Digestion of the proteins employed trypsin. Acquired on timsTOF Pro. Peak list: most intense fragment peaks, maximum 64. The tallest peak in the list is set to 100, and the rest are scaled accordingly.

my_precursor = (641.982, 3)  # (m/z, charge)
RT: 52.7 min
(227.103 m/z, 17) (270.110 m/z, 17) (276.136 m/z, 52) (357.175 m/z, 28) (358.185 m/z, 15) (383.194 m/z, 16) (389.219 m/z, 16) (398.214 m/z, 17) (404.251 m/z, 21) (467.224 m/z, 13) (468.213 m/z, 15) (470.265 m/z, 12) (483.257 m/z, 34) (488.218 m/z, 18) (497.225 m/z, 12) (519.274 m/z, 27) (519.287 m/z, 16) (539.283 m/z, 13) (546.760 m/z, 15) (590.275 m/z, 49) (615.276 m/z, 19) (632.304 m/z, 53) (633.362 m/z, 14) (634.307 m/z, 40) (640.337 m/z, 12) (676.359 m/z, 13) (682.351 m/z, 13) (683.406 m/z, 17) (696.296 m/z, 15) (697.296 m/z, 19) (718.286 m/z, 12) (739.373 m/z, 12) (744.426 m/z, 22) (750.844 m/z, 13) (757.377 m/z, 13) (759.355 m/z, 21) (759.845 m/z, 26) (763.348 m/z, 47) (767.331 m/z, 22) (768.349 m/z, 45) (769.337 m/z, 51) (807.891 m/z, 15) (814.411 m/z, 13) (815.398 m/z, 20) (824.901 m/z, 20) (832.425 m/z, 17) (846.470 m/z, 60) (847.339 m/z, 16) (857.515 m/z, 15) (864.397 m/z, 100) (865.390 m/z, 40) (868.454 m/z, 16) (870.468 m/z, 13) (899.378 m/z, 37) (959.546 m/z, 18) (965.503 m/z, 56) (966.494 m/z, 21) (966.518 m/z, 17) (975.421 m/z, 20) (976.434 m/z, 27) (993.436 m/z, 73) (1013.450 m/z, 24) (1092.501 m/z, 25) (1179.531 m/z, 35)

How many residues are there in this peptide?
The peptide is 16 residues long.

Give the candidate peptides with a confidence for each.
1. FQIQDISVETEDN[+0.9840]KEK | secure

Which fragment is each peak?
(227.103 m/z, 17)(?) (270.110 m/z, 17)(?) (276.136 m/z, 52)(b(2)+) (357.175 m/z, 28)(internal IQD) (358.185 m/z, 15)(?) (383.194 m/z, 16)(?) (389.219 m/z, 16)(b(3)+) (398.214 m/z, 17)(?) (404.251 m/z, 21)(y(3)+) (467.224 m/z, 13)(?) (468.213 m/z, 15)(?) (470.265 m/z, 12)(internal IQDI) (483.257 m/z, 34)(?) (488.218 m/z, 18)(y(8)-H2O++) (497.225 m/z, 12)(y(8)++) (519.274 m/z, 27)(y(4)+) (519.287 m/z, 16)(?) (539.283 m/z, 13)(?) (546.760 m/z, 15)(y(9)++) (590.275 m/z, 49)(y(10)++) (615.276 m/z, 19)(b(5)-NH3+) (632.304 m/z, 53)(b(5)+) (633.362 m/z, 14)(?) (634.307 m/z, 40)(y(5)+) (640.337 m/z, 12)(?) (676.359 m/z, 13)(?) (682.351 m/z, 13)(?) (683.406 m/z, 17)(?) (696.296 m/z, 15)(?) (697.296 m/z, 19)(?) (718.286 m/z, 12)(?) (739.373 m/z, 12)(?) (744.426 m/z, 22)(?) (750.844 m/z, 13)(?) (757.377 m/z, 13)(?) (759.355 m/z, 21)(y(13)-H2O++) (759.845 m/z, 26)(y(13)-NH3++) (763.348 m/z, 47)(y(6)+) (767.331 m/z, 22)(?) (768.349 m/z, 45)(y(13)++) (769.337 m/z, 51)(?) (807.891 m/z, 15)(?) (814.411 m/z, 13)(b(7)-H2O+) (815.398 m/z, 20)(b(7)-NH3+) (824.901 m/z, 20)(b(14)++) (832.425 m/z, 17)(b(7)+) (846.470 m/z, 60)(?) (847.339 m/z, 16)(?) (857.515 m/z, 15)(?) (864.397 m/z, 100)(y(7)+) (865.390 m/z, 40)(?) (868.454 m/z, 16)(?) (870.468 m/z, 13)(?) (899.378 m/z, 37)(?) (959.546 m/z, 18)(?) (965.503 m/z, 56)(?) (966.494 m/z, 21)(?) (966.518 m/z, 17)(?) (975.421 m/z, 20)(y(8)-H2O+) (976.434 m/z, 27)(?) (993.436 m/z, 73)(y(8)+) (1013.450 m/z, 24)(?) (1092.501 m/z, 25)(y(9)+) (1179.531 m/z, 35)(y(10)+)